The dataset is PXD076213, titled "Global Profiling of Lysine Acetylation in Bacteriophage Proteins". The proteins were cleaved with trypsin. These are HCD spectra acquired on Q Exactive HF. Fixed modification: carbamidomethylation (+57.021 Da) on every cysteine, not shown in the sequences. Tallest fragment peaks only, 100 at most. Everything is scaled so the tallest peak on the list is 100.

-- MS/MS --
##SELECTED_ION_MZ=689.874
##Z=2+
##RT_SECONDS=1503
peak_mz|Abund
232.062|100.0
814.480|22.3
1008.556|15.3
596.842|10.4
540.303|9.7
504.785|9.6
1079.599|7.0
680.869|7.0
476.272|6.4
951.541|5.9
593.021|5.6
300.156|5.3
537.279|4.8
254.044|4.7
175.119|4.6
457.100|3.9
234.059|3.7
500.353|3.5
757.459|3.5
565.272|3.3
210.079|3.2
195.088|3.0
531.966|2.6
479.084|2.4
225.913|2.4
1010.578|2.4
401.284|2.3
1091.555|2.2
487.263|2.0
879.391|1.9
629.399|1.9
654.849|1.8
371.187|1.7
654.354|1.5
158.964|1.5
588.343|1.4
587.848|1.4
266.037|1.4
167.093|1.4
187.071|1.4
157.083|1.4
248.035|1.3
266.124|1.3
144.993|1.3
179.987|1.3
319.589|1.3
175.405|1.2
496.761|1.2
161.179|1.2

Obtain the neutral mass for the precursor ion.
A neutral mass of 1377.733 Da follows from (m/z − 1.00728) × 2.

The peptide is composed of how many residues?
13 residues long.

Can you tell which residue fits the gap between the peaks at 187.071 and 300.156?
The observed gap, 113.085, agrees with the residue mass of leucine or isoleucine (L/I), 113.084.

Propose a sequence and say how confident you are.
ADIAGHGQEVLIR (high)

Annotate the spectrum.
int(GH-CO) 167.09
y1 175.12
b2 187.07
int(GH) 195.09
int(AGH) 266.12
b3 300.16
b4 371.19
y3 401.28
y8++ 476.27
y4 500.35
y9++ 504.79
b11-H2O++ 537.28
y10++ 540.30
b6 565.27
y11-H2O++ 587.85
y11++ 596.84
y5 629.40
y12++ 654.35
prec-H2O++ 680.87
y6 757.46
y7 814.48
b9 879.39
y8 951.54
y9 1008.56
y10 1079.60
b11 1091.56

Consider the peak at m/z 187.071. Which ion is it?
m/z 187.071 is identified as b2, representing the first 2 residues (AD), charge 1+.

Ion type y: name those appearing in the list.
y1, y3, y4, y5, y6, y7, y8, y9, y10, y11 and y12.

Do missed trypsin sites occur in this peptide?
Missed cleavages: none.